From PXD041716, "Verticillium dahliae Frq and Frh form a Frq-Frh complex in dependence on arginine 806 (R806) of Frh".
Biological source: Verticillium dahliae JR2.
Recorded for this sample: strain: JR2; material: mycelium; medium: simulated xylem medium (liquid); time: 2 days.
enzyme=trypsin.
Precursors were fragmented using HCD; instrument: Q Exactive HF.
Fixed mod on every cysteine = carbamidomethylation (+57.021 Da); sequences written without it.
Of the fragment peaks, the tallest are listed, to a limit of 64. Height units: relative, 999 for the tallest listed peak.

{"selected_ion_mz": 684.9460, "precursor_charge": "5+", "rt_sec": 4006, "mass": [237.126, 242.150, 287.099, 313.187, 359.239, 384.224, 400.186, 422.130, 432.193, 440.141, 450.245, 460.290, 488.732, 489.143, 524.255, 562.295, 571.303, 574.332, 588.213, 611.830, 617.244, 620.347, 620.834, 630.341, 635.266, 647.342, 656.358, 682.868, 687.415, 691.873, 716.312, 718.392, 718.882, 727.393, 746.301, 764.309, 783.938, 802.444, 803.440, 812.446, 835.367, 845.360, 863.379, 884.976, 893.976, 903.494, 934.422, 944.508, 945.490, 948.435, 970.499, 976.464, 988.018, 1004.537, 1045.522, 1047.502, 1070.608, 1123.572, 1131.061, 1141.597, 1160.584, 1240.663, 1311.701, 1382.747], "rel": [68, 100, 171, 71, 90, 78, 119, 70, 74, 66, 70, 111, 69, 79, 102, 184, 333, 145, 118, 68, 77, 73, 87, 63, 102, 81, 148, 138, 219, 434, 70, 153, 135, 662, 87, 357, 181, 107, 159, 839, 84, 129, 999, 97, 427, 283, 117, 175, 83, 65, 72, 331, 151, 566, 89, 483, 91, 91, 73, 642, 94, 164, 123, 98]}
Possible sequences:
- FKDEDEVIALGNDSTYGLAAAVHTTDLNTAIR (confidence 99%)
Theoretical neutral mass: 3419.6845 Da
Mass error: +2.7 ppm
Intensity explained: 89%
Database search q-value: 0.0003
From protein: Aldehyde dehydrogenase (BJF96_g7982, A0A2J8BVM0)
Taxon: Verticillium dahliae
Measured neutral mass: 3419.694 Da
Labelled peaks:
- y3, 359.239
- y4, 460.290
- y5, 574.332
- y6, 687.415
- y7, 802.444
- y8, 903.494
- y9, 1004.537
- y10, 1141.597
- y10(2+), 571.303
- y11, 1240.663
- y11(2+), 620.834
- y12, 1311.701
- y12(2+), 656.358
- y13, 1382.747
- y13(2+), 691.873
- y14(2+), 727.393
- y15(2+), 783.938
- y16(2+), 812.446
- y17(2+), 893.976
- y18(2+), 944.508
- y19(2+), 988.018
- y20(2+), 1045.522
- y22(2+), 1131.061
- b5, 635.266
- b6, 764.309
- b7, 863.379
- b7(2+), 432.193
- b8, 976.464
- b8(2+), 488.732
- b9, 1047.502
- b9(2+), 524.255
- b10, 1160.584
- y10-H2O(2+), 562.295
- y11-H2O(2+), 611.830
- y12-H2O(2+), 647.342
- y13-H2O(2+), 682.868
- y14-H2O(2+), 718.392
- y14-NH3(2+), 718.882
- y16-H2O(2+), 803.440
- y17-H2O(2+), 884.976
- b6-H2O, 746.301
- b7-H2O, 845.360
- internal ALG, 242.150
- internal GND, 287.099
- internal GLAA, 313.187
- internal LGND, 400.186
- internal DEDE, 489.143